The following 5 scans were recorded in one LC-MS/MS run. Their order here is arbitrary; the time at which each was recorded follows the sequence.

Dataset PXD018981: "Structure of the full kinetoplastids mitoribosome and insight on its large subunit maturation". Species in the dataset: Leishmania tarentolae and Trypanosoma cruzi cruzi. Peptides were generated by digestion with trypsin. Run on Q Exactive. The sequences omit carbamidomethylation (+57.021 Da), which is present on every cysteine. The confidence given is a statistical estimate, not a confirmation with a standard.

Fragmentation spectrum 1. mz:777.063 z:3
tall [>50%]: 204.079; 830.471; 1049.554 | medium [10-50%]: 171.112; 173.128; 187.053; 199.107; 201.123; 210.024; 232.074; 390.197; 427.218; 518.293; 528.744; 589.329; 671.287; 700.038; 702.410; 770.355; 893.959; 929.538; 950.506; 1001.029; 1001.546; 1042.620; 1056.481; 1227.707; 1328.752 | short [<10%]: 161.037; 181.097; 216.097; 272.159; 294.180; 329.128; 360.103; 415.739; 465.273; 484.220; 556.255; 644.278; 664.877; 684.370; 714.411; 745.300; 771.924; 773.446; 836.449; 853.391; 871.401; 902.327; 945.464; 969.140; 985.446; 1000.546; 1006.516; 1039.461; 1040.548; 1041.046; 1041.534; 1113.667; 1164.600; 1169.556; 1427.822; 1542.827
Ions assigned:
* 171.112 = int(PT-28)
* 173.128 = int(VT-28)
* 181.097 = int(PT-18)
* 199.107 = int(PT)
* 201.123 = int(VT)
* 204.079 = a2
* 216.097 = int(TN)
* 232.074 = b2
* 329.128 = b3
* 360.103 = int(DED)
* 390.197 = y3
* 415.739 = y8^2+
* 427.218 = int(PTLD)
* 465.273 = y9^2+
* 518.293 = y4
* 589.329 = y5
* 664.877 = y13^2+
* 671.287 = int(PTLDED)
* 700.038 = y20^3+
* 702.410 = y6
* 714.411 = y14^2+
* 771.924 = y15^2+
* 773.446 = y7
* 830.471 = y8
* 836.449 = y16^2+
* 893.959 = y17^2+
* 929.538 = y9
* 950.506 = y18^2+
* 1001.029 = y19^2+
* 1040.548 = y20-18^2+
* 1041.046 = y20-17^2+
* 1042.620 = y10
* 1049.554 = y20^2+
* 1113.667 = y11
* 1227.707 = y12
* 1328.752 = y13
* 1427.822 = y14
* 1542.827 = y15
Candidates: {"CAPTLDEDVTNALVGALAKNEK": 0.99}
Retention time: 133.8 min

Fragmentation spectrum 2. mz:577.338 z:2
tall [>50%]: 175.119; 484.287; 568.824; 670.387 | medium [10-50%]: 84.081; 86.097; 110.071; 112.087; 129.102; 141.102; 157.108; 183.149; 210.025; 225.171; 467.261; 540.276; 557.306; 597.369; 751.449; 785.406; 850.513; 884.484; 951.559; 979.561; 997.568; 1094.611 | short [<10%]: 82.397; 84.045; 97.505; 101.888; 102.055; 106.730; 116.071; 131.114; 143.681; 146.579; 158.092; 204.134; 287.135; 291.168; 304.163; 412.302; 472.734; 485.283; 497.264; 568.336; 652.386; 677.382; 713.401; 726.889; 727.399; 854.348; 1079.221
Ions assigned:
* 84.045 = imm(E-18)
* 86.097 = imm(L/I)
* 102.055 = imm(E)
* 112.087 = imm(R-17)
* 157.108 = y1-18
* 158.092 = y1-17
* 175.119 = y1
* 287.135 = y2-17
* 304.163 = y2
* 467.261 = b4-17
* 484.287 = b4
* 540.276 = y5-17
* 557.306 = y5
* 568.336 = precursor-18^2+
* 568.824 = precursor-17^2+
* 597.369 = b5
* 652.386 = y6-18
* 670.387 = y6
* 751.449 = b7
* 785.406 = y7
* 850.513 = b8
* 884.484 = y8
* 951.559 = a9
* 979.561 = b9
* 997.568 = y9
Candidates: {"RLVDLPGVER": 0.99}
Retention time: 79.2 min

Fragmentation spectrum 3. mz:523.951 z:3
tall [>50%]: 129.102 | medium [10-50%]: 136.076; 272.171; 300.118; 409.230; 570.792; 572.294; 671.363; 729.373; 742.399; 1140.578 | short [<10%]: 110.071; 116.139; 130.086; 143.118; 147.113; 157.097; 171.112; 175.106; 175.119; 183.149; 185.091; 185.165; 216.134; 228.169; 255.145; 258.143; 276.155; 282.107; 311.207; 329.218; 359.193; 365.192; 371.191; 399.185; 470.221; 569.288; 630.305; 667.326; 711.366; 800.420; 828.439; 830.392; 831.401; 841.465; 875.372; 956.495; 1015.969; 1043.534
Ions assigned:
* 110.071 = imm(H)
* 136.076 = imm(Y)
* 143.118 = int(VA-28)
* 157.097 = int(PS-28)
* 171.112 = int(VA)
* 175.119 = y1
* 185.091 = int(PS)
* 228.169 = b2
* 255.145 = y2-17
* 272.171 = y2
* 282.107 = int(PSD-18)
* 300.118 = int(PSD)
* 311.207 = b3-18
* 329.218 = b3
* 365.192 = b7^2+
* 399.185 = int(PSDV)
* 409.230 = y3
* 470.221 = int(PSDVA)
* 569.288 = int(PSDVAV)
* 570.792 = y10^2+
* 572.294 = y4
* 671.363 = y5
* 711.366 = b7-18
* 729.373 = b7
* 742.399 = y6
* 828.439 = b8
* 841.465 = y7
* 956.495 = y8
* 1043.534 = y9
* 1140.578 = y10
Candidates: {"VKTTPSDVAVYHPR": 0.98}
Retention time: 49.3 min

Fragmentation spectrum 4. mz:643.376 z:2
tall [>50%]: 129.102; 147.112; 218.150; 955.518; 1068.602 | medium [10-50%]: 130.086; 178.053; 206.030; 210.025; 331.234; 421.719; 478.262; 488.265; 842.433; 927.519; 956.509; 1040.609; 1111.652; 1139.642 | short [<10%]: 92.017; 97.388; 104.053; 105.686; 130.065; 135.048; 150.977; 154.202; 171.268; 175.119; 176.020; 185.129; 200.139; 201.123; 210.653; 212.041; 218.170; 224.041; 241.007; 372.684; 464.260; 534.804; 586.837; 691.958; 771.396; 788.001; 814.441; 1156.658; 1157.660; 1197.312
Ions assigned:
* 104.053 = imm(M)
* 129.102 = y1-18
* 130.086 = y1-17
* 147.112 = y1
* 185.129 = int(AL)
* 200.139 = y2-18
* 201.123 = b2
* 218.150 = y2
* 331.234 = y3
* 421.719 = b7^2+
* 478.262 = b8^2+
* 488.265 = b4
* 534.804 = b9^2+
* 586.837 = y10^2+
* 771.396 = b6
* 814.441 = a7
* 842.433 = b7
* 927.519 = a8
* 955.518 = b8
* 1040.609 = a9
* 1068.602 = b9
* 1139.642 = b10
Candidates: {"LSMRPWALLAK": 0.99}
Retention time: 115.2 min

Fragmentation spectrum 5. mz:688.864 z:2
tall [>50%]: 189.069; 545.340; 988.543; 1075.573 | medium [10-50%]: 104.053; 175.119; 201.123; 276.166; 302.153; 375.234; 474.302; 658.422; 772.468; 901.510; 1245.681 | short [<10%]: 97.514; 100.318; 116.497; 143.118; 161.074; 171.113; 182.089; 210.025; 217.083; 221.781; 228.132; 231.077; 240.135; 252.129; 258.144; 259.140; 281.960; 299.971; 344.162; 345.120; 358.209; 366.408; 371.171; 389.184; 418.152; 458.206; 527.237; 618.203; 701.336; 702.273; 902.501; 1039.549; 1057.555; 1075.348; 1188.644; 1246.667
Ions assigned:
* 104.053 = imm(M)
* 143.118 = int(GL-28)
* 161.074 = a2
* 171.113 = int(GL)
* 175.119 = y1
* 189.069 = b2
* 201.123 = int(LS)
* 217.083 = int(SE)
* 228.132 = int(NI)
* 240.135 = int(GLS-18)
* 258.144 = int(GLS)
* 259.140 = y2-17
* 276.166 = y2
* 302.153 = b3
* 358.209 = y3-17
* 371.171 = b4-18
* 375.234 = y3
* 389.184 = b4
* 458.206 = b5-18
* 474.302 = y4
* 545.340 = y5
* 658.422 = y6
* 702.273 = b7-17
* 772.468 = y7
* 901.510 = y8
* 988.543 = y9
* 1057.555 = y10-18
* 1075.573 = y10
* 1245.681 = y12
Candidates: {"MGLSSENIAVVTR": 0.99}
Retention time: 94.0 min